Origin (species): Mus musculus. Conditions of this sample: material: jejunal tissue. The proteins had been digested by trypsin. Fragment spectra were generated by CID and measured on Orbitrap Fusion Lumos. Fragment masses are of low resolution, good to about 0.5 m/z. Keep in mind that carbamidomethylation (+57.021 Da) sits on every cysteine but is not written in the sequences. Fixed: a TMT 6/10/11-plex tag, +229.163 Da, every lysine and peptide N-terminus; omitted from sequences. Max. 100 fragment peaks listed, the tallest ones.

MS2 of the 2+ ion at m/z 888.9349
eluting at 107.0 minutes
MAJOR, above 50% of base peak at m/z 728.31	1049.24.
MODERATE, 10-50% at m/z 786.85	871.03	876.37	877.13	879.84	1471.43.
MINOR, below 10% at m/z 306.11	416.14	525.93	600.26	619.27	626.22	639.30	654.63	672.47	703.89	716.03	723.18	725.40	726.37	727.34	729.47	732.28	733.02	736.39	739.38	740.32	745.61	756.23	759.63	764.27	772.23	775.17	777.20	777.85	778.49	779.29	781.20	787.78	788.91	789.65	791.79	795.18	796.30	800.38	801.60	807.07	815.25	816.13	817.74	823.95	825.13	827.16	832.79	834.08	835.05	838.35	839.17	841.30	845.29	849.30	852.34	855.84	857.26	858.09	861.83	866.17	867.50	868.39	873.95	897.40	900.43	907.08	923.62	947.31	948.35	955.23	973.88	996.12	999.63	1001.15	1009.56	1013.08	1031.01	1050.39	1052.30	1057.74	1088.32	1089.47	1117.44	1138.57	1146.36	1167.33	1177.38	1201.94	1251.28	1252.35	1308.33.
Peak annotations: y2+ (306.11) | b2+ (416.14) | y4+ (525.93) | b4+ (600.26) | b5+ (728.31) | b5+ M+1 (729.47) | b6+ (825.13) | prec-H2O++ (879.84) | y9+ (1049.24) | y9+ M+1 (1050.39) | y10+ (1177.38) | b10+ (1251.28) | b10+ M+1 (1252.35) | b11+ (1308.33) | b12+ (1471.43)
Likeliest peptide: ADPSQPPSELGYTW, probability 99%
Modified residues: only the fixed ones; Formula: C78[13C]4H118N17[15N]O26; Theoretical neutral mass: 1775.8569 Da; Precursor mass error: -0.9 ppm; Intensity explained: 43%; Species: Mus musculus; Neutral mass: 1775.855 Da; Termini: one end was not made by the enzyme